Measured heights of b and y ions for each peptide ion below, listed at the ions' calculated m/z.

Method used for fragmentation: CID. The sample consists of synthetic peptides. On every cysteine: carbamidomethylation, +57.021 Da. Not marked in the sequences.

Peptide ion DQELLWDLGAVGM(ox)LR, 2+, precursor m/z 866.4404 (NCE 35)
288.203 7 y2
360.197 1 y7²⁺
373.135 7 b3
416.739 1 y8²⁺
435.238 20 y3
474.253 1 y9²⁺
486.219 18 b4
492.260 100 y4
567.292 8 y10²⁺
591.328 49 y5
599.304 32 b5
623.834 3 y11²⁺
662.365 42 y6
680.376 18 y12²⁺
719.387 97 y7
744.898 8 y13²⁺
785.383 44 b6
808.927 8 y14²⁺
832.471 35 y8
900.410 14 b7
947.498 69 y9
1013.494 55 b8
1070.515 30 b9
1133.577 87 y10
1141.552 48 b10
1240.621 87 b11
1246.661 25 y11
1297.642 15 b12
1359.745 7 y12
1444.678 11 b13
1488.788 4 y13
1557.762 11 b14

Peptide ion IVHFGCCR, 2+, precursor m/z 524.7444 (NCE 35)
213.160 1 b2
350.219 15 b3
418.668 100 y6²⁺
468.202 9 y7²⁺
495.180 2 y3
497.287 6 b4
552.202 16 y4
699.270 28 y5
836.329 11 y6

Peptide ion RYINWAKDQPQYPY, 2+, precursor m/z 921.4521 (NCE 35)
279.134 8 y2
320.172 2 b2
433.256 10 b3
442.197 14 y3
519.748 1 y8²⁺
547.299 16 b4
570.256 2 y4
588.301 4 b9²⁺
636.828 2 b10²⁺
667.309 20 y5
700.857 8 b11²⁺
705.328 10 y11²⁺
733.378 36 b5
782.389 100 b12²⁺
795.367 13 y6
804.415 60 b6
830.915 23 b13²⁺
932.510 28 b7
1038.489 11 y8
1047.537 74 b8
1109.526 7 y9
1175.596 69 b9
1272.648 4 b10
1295.605 3 y10
1400.707 21 b11
1409.648 2 y11
1563.770 22 b12

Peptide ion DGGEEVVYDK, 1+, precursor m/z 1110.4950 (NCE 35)
359.120 2 b4
425.203 27 y3
488.162 7 b5
524.271 36 y4
587.231 30 b6
623.340 20 y5
686.299 32 b7
752.383 14 y6
849.362 19 b8
881.425 3 y7
938.447 13 y8
964.389 11 b9
995.468 100 y9

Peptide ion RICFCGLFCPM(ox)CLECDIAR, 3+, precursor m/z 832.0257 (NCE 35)
359.240 3 y3
430.223 2 b3
454.217 4 b7²⁺
474.267 3 y4
518.731 6 y8²⁺
527.752 8 b8²⁺
577.292 2 b4
592.249 1 y9²⁺
607.767 16 b9²⁺
634.298 10 y5
640.775 100 y10²⁺
656.293 3 b10²⁺
720.791 52 y11²⁺
729.811 8 b11²⁺
737.322 7 b5
763.340 15 y6
794.344 27 b6
809.826 22 b12²⁺
850.867 1 y13²⁺
866.368 13 b13²⁺
876.424 7 y7
879.378 8 y14²⁺
907.428 22 b7
930.890 14 b14²⁺
959.393 5 y15²⁺
1010.905 4 b15²⁺
1032.927 3 y16²⁺
1036.455 8 y8
1054.496 28 b8
1068.419 5 b16²⁺
1112.942 2 y17²⁺
1124.961 6 b17²⁺
1160.479 10 b18²⁺
1169.484 2 y18²⁺
1183.490 3 y9
1214.527 29 b9
1280.543 29 y10
1440.574 5 y11

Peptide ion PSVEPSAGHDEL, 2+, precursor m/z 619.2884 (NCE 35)
185.092 2 b2
284.160 6 b3
413.203 38 b4
431.706 2 b9²⁺
489.220 11 b10²⁺
510.256 3 b5
513.230 4 y4
553.741 39 b11²⁺
570.252 12 y5
570.762 4 y11²⁺
597.288 7 b6
641.289 4 y6
668.325 5 b7
725.346 2 b8
728.321 4 y7
825.374 100 y8
862.405 6 b9
954.416 12 y9
977.432 7 b10
1053.485 10 y10
1140.517 6 y11

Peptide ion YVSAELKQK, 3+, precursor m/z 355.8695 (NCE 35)
258.679 9 y4²⁺
263.139 10 b2
402.235 100 y7²⁺
451.769 18 y8²⁺

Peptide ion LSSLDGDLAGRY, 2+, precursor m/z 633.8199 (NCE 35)
182.081 3 y1
201.123 15 b2
288.155 6 b3
338.182 10 y2
395.204 80 y3
401.239 7 b4
466.241 68 y4
490.246 3 y9²⁺
516.266 37 b5
533.762 25 y10²⁺
543.283 100 b11²⁺
573.288 5 b6
577.278 10 y11²⁺
579.325 40 y5
688.315 15 b7
694.352 14 y6
751.373 86 y7
801.399 13 b8
866.400 92 y8
872.436 19 b9
929.457 3 b10
979.484 17 y9
1066.516 48 y10
1085.559 12 b11
1153.548 12 y11

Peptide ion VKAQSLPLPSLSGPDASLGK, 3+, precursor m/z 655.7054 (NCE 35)
204.134 2 y2
228.171 2 b2
299.208 1 b3
317.218 3 y3
344.187 5 y7²⁺
362.721 3 b7²⁺
372.698 3 y8²⁺
404.250 4 y4
416.214 6 y9²⁺
419.263 3 b8²⁺
427.266 3 b4
467.790 6 b9²⁺
472.756 6 y10²⁺
475.287 3 y5
511.306 11 b10²⁺
514.298 3 b5
516.272 2 y11²⁺
564.798 100 y12²⁺
567.848 19 b11²⁺
590.314 5 y6
611.364 33 b12²⁺
621.340 3 y13²⁺
627.382 29 b6
639.874 33 b13²⁺
669.867 19 y14²⁺
687.367 40 y7
688.401 9 b14²⁺
724.435 5 b7
726.409 4 y15²⁺
744.389 77 y8
745.914 28 b15²⁺
769.925 3 y16²⁺
781.433 5 b16²⁺
824.949 4 b17²⁺
831.421 78 y9
833.954 9 y17²⁺
837.519 67 b8
869.473 17 y18²⁺
881.491 7 b18²⁺
910.002 5 b19²⁺
934.572 2 b9
944.505 7 y10
1021.604 6 b10
1031.537 8 y11
1128.589 9 y12
1134.688 2 b11
1221.720 1 b12
1278.742 2 b13